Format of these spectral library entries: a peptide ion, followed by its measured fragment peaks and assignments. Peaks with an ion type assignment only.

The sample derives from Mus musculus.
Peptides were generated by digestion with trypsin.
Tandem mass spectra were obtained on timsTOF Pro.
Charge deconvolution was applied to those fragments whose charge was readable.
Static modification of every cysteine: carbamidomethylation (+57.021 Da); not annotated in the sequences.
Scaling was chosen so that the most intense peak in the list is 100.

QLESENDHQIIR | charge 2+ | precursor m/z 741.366
353.178 <82> (b3-H2O)
401.283 <44> (y3)
529.331 <70> (y4)
587.272 <44> (b5)
666.402 <100> (y5)
677.332 <40> (y11^2)
781.420 <39> (y6)
878.443 <34> (y7-NH3)
936.362 <47> (b8-NH3)
1093.511 <33> (y9-H2O)
1240.592 <85> (y10)
How sure: 99%